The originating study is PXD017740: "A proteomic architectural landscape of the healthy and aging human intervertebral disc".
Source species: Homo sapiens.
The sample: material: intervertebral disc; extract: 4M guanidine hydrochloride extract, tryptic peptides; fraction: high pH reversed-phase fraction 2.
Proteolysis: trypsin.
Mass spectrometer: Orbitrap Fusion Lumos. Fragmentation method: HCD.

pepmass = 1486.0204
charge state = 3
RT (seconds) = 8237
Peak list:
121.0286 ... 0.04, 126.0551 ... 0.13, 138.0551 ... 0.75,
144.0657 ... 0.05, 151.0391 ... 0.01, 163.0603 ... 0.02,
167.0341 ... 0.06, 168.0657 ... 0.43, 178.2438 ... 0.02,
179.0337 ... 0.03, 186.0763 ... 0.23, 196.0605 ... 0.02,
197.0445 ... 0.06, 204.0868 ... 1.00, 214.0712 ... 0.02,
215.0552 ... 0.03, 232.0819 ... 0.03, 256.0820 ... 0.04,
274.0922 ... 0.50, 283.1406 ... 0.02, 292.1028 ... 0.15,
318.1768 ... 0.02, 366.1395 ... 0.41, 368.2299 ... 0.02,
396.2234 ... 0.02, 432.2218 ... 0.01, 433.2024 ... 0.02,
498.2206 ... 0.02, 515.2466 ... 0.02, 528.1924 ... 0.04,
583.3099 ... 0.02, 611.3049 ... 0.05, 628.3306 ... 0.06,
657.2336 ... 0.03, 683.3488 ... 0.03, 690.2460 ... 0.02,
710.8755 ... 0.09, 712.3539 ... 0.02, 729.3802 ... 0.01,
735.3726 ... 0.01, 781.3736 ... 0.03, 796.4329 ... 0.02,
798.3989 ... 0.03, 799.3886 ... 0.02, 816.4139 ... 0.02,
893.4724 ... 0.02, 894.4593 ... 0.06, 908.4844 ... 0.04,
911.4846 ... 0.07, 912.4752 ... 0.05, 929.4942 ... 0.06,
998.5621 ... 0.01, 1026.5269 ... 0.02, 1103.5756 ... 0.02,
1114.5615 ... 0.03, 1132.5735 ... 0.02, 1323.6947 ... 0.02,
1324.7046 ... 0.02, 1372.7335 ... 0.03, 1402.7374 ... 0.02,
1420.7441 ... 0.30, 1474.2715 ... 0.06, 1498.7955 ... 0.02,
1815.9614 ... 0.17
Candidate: IADTN(HexNAc3Hex5NeuAc1)ITSIPQGLPPSLTELHLDGNK as its M+1 isotope [0.90]
Modifications: an N-glycan of composition HexNAc3Hex5NeuAc1 on N5 | Chemical formula: C185H304N36O89 | Monoisotopic mass: 4454.0369 Da | Source protein: Decorin (DCN, P07585) | Order taken from the database: I1-N5, P10-L13, P15-E19, H21-L22, G24-K26
Peaks accounted for:
318.1768: y3
433.2024: y4
683.3488: y6
796.4329: y7
1323.6947: y12
1420.7441: y13
710.8755: y13(2+)
1815.9614: y17
908.4844: y17(2+)
515.2466: b5
628.3306: b6
729.3802: b7
816.4139: b8
929.4942: b9
1324.7046: b13
1402.7374: y13-H2O
498.2206: b5-NH3
611.3049: b6-NH3
712.3539: b7-NH3
798.3989: b8-H2O
799.3886: b8-NH3
911.4846: b9-H2O
912.4752: b9-NH3
138.0551: oxonium HexNAc fragment
144.0657: oxonium HexNAc fragment
168.0657: oxonium HexNAc-2H2O
186.0763: oxonium HexNAc-H2O
204.0868: oxonium HexNAc
274.0922: oxonium NeuAc-H2O
292.1028: oxonium NeuAc
366.1395: oxonium HexHexNAc
528.1924: oxonium Hex2HexNAc
657.2336: oxonium HexHexNAcNeuAc
1372.7335: Y0(2+)
1474.2715: Y1(2+)
283.1406: internal PQG
396.2234: internal IPQG